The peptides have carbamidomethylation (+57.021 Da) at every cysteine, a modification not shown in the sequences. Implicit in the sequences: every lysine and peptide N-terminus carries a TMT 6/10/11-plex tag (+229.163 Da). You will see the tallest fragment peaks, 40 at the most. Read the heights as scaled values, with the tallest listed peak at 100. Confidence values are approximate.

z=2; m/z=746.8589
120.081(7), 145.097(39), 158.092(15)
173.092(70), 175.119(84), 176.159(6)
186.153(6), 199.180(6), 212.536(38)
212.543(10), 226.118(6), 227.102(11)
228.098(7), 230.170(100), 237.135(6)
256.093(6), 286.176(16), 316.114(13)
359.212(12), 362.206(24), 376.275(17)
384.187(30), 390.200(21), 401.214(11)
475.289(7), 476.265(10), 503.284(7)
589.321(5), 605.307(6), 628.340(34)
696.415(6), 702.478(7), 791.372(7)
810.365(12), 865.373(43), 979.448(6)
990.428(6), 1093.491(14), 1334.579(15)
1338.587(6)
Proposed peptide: CLSCDLNPER - 0.99
PTMs: only the fixed ones
Elemental formula: C57[13C]4H102N17[15N]O21S2
Calculated mass: 1491.7013 Da
Precursor error: +1.3 ppm
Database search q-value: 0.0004
Taxon: Mus musculus
Precursor neutral mass: 1491.703 Da
Order not shown by the fragments: S3-D5, L6-N7, P8-E9
Explained peaks: 158.092: y1-NH3, 175.119: y1, 230.170: whole tag, 362.206: a1, 384.187: y3-NH3, 390.200: b1, 401.214: y3, 475.289: a2, 503.284: b2, 628.340: y5, 865.373: b5, 990.428: y8

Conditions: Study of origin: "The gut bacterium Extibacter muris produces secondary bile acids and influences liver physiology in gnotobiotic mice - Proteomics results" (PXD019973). Sample from Mus musculus. Sample conditions: material: liver. The proteins were cleaved with trypsin. Instrument = Q Exactive HF.